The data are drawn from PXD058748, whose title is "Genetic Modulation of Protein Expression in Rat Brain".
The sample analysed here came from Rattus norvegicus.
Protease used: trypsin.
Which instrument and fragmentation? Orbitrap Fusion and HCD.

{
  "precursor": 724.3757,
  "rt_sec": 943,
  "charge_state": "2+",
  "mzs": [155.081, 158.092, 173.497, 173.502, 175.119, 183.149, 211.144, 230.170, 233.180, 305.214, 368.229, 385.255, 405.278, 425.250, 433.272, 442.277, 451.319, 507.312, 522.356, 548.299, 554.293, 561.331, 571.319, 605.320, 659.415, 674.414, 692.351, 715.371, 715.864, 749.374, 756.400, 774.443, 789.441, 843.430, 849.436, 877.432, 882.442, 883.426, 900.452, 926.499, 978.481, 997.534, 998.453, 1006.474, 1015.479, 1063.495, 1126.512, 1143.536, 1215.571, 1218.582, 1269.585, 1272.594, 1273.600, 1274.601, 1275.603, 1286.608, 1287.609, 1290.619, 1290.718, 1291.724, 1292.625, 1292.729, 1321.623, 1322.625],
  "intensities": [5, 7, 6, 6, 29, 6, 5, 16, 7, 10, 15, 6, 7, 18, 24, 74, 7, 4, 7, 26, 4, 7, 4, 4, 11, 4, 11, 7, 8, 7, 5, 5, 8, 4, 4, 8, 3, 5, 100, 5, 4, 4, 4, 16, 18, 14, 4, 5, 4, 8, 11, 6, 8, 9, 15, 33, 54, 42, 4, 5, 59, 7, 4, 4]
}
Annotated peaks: y1 +R (175.119), y3 +PL (385.255), y4 +G (442.277), y5 +E (571.319), y7 +GQ (756.400), y8 +S (843.430), y9 +G (900.452), y10 +D (1015.479), b1 +(tmtpro)-Q (433.272), b2 +D (548.299), b3 +G (605.320), b4 +S (692.351), b5 +G (749.374), b6 +Q (877.432), b7 +E (1006.474), b8 +G (1063.495), y1-17 (158.092), y3-17 (368.229), y4-17 (425.250), y5-17 (554.293), y9-18 (882.442), y9-17 (883.426), y10-17 (998.453), a1 (405.278), a6 (849.436), a7 (978.481), prec-18(2+) (715.371), prec-17(2+) (715.864), int. GP (155.081), int. PL-28 (183.149), int. PL (211.144), intact tag (305.214)
Suggested sequence: (tmtpro)-QDGSGQEGPLR (prob. 99%)
Modifications: a TMTpro tag on the N-terminus
Error: -1.3 ppm
Explained intensity: 55%
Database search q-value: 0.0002
Protein match: Serine/threonine-protein kinase LMTK2 (Lmtk2, D3ZBH5)
Position in protein: 522-532
Protein's organism: Rattus norvegicus
Measured neutral mass: 1446.737 Da
Order not shown by the fragments: P9-L10